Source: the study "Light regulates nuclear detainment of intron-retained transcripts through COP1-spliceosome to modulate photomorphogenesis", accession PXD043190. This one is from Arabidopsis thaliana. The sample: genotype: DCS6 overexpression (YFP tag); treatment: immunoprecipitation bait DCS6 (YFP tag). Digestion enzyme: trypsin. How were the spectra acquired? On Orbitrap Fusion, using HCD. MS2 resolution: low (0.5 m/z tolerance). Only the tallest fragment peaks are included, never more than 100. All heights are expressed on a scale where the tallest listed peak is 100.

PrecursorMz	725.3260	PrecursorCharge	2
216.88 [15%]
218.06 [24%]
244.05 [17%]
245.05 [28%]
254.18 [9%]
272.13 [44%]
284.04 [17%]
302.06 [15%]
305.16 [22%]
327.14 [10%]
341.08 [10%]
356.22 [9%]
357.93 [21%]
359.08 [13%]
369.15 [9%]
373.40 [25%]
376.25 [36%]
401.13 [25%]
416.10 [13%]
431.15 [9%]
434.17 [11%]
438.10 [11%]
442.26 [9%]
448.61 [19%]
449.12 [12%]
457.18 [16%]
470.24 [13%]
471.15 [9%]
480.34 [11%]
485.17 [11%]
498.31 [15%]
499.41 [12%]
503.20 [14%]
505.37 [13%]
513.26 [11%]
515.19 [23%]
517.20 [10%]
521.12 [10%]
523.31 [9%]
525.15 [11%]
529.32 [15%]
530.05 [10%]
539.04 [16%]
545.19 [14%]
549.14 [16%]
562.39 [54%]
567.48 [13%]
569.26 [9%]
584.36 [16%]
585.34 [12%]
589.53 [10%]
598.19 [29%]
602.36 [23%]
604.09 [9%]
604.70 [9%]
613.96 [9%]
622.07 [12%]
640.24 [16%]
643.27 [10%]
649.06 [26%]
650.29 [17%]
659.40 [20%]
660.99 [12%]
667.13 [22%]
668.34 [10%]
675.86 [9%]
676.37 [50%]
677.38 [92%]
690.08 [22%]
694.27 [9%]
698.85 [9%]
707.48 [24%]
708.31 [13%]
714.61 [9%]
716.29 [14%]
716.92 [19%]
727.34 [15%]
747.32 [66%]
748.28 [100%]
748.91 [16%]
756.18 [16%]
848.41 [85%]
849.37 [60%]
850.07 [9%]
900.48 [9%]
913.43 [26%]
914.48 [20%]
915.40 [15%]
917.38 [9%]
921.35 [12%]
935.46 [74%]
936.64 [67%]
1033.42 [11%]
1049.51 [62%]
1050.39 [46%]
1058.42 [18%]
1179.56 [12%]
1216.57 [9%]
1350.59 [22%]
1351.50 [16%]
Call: VGDENSTANGEASAK, confident
Mods: none
Molecular formula: C56H92N18O27
Share of listed intensity explained: 38%
Bonds covered: 12 of 14
Measured neutral mass: 1448.637 Da
Identified fragments: 218.06 = y2+, 244.05 = a3+, 254.18 = b3-H2O+, 272.13 = b3+, 305.16 = y3+, 376.25 = y4+, 401.13 = b4+, 505.37 = y5+, 515.19 = b5+, 562.39 = y6+, 602.36 = b6+, 675.86 = y14++, 676.37 = y7+, 716.29 = precursor-H2O++, 747.32 = y8+, 848.41 = y9+, 849.37 = y9+ isotope, 935.46 = y10+, 1049.51 = y11+, 1050.39 = y11+ isotope, 1350.59 = y14+, 1351.50 = y14+ isotope